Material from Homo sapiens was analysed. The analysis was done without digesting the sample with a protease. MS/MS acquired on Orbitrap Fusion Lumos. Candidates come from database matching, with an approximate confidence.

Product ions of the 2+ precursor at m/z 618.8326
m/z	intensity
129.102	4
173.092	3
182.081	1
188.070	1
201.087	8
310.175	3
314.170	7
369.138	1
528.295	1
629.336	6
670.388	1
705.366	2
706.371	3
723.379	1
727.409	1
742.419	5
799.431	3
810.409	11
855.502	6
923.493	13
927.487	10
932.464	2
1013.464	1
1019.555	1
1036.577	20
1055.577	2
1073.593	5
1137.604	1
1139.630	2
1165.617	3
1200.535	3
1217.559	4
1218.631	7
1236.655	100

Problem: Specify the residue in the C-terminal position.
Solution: Tyrosine (Y).

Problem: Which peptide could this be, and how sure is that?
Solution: AELLSREQKY (confidence 99%)

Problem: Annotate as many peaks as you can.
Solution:
1236.655  p
1036.577  y8
923.493  y7
810.409  y6
927.487  b8
201.087  b2
314.170  b3
799.431  b7
173.092  a2
1165.617  y9
310.175  y2
1055.577  b9
705.366  y5-H2O
1019.555  y8-NH3
528.295  b9^2
723.379  y5
670.388  b6
182.081  y1

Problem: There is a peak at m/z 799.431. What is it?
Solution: The peak at m/z 799.431 belongs to b7, i.e. the first 7 residues (AELLSRE), charge 1+.

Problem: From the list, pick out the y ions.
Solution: y1, y2, y5, y6, y7, y8 and y9.

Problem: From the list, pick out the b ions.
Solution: b2, b3, b6, b7, b8 and b9.